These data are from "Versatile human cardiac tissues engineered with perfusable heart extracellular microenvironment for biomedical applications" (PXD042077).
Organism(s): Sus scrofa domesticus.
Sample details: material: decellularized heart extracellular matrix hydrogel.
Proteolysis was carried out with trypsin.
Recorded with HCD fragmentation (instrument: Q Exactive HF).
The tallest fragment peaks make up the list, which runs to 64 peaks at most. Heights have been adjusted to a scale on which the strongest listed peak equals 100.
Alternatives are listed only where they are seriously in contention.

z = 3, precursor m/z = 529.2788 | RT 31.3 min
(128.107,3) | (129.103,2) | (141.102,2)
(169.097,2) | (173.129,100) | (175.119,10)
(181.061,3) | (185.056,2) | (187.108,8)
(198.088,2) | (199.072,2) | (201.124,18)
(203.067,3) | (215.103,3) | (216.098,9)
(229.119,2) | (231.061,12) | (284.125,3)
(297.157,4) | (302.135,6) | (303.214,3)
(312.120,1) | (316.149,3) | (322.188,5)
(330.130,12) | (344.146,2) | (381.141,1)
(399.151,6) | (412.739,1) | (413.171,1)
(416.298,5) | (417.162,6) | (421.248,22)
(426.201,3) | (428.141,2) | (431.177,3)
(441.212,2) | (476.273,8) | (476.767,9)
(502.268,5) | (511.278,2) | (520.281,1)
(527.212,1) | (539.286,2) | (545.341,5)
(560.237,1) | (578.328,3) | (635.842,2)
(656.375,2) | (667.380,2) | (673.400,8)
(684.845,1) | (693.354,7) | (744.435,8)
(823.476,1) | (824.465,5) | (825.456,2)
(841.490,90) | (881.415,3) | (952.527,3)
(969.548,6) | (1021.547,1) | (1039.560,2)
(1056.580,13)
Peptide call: SLDDVSQPAQELKR (0.99)
Molecular formula: C66H112N20O25
Backbone bonds with an ion: 12 of 13
Precursor neutral mass: 1584.815 Da
Residues the ladder does not order: S1-L2
Explained peaks: 175.12: y1+ +R | 303.21: y2+ +K | 416.30: y3+ +L | 545.34: y4+ +E | 673.40: y5+ +Q | 744.44: y6+ +A | 841.49: y7+ +P | 421.25: y7++ | 969.55: y8+ +Q | 1056.58: y9+ +S | 578.33: y10++ +V | 635.84: y11++ +D | 693.35: y12++ +D | 201.12: b2+ +SL | 316.15: b3+ +D | 431.18: b4+ +D | 656.38: y5-NH3+ | 823.48: y7-H2O+ | 824.47: y7-NH3+ | 412.74: y7-NH3++ | 952.53: y8-NH3+ | 476.27: y8-H2O++ | 476.77: y8-NH3++ | 1039.56: y9-NH3+ | 520.28: y9-NH3++ | 684.85: y12-NH3++ | 413.17: b4-H2O+ | 173.13: a2+ | 141.10: int PA-CO | 169.10: int PA | 187.11: int VS | 198.09: int SQ-H2O | 203.07: int DD-CO | 215.10: int DV | 216.10: int SQ | 229.12: int LD | 231.06: int DD | 284.13: int DVS-H2O | 297.16: int QPA | 302.14: int DVS | 330.13: int DDV | 344.15: int LDD | 417.16: int DDVS | 426.20: int PAQE | 539.29: int PAQEL | 667.38: int PAQELK